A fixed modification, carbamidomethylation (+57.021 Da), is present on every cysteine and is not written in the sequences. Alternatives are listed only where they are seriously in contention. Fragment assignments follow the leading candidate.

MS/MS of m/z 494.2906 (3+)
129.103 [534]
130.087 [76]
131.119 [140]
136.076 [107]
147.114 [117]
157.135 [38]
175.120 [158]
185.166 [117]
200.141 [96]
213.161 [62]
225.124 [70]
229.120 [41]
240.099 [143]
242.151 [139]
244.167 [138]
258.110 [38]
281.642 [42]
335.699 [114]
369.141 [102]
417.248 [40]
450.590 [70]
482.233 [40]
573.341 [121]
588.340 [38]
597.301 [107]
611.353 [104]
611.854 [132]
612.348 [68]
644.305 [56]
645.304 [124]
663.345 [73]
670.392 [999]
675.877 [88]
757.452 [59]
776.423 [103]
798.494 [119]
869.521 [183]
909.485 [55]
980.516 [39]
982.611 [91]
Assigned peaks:
| m/z | ion |
|---|---|
| 175.120 | y1 +R |
| 417.248 | y3 +LE |
| 573.341 | y5 +GV |
| 670.392 | y6 +P |
| 335.699 | y6++ |
| 798.494 | y7 +K |
| 869.521 | y8 +A |
| 982.611 | y9 +L |
| 242.151 | b2 +IQ |
| 611.353 | y11-H2O++ |
| 675.877 | y12-NH3++ |
| 225.124 | b2-NH3 |
| 185.166 | int. VL-CO |
| 200.141 | int. AK |
| 213.161 | int. VL |
| 240.099 | int. QE-H2O |
| 258.110 | int. QE |
| 611.854 | y11-H2O++ M+1 |
Shortlist:
  IQQELAKPGVLER (confidence 0.99)
PTMs: none
Chemical formula: C65H113N19O20
Theoretical neutral mass: 1479.8409 Da
Mass error: +6.1 ppm
Explained intensity: 57%
Cleavages seen: 8 of 12
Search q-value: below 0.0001
Order not shown by the fragments: I1-Q2, Q3-E4, G9-V10, L11-E12

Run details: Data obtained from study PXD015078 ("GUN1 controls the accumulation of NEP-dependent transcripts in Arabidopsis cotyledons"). The sample under study is from Arabidopsis thaliana. Sample details: strain: Col-0; genotype: wild type; material: seedlings (cotyledons); treatment: lincomycin; time: 6 days after sowing; extract: soluble protein fraction. Digestion was done with trypsin. MS used: Q Exactive.